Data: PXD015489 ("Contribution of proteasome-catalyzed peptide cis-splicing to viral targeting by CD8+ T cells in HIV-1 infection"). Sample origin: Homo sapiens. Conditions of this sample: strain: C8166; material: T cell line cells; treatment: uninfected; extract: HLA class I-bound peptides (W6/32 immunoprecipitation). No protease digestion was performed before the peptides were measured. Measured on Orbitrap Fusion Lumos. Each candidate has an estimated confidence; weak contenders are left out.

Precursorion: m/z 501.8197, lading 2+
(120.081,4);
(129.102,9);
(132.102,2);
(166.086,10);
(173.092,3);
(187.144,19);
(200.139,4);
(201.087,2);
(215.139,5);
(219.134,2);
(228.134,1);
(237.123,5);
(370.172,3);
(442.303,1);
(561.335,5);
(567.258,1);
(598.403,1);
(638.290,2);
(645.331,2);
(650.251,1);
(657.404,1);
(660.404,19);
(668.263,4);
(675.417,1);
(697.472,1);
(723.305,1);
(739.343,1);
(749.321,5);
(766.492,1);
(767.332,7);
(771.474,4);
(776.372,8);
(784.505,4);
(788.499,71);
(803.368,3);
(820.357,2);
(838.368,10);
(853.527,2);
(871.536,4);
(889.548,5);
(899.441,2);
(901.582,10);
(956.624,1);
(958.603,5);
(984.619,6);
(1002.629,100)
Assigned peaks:
ion	m/z
p	1002.629
y(7)	788.499
y(6)	660.404
a(2)	187.144
y(8)	901.582
b(2)	215.139
y(5)	561.335
y(7)-17	771.474
b(8)	871.536
b(7)	784.505
y(1)	132.102
b(8)-18	853.527
y(2)	219.134
b(5)	598.403
b(4)	442.303
b(7)-18	766.492
b(6)	697.472
Best match: TLKVRVSSL (prob. 0.99)
Modified residues: none
Calculated mass: 1001.6233 Da
Precursor error: +1.5 ppm
Matched intensity: 69%
Bonds covered: 8 of 8
Measured neutral mass: 1001.625 Da
Order not shown by the fragments: none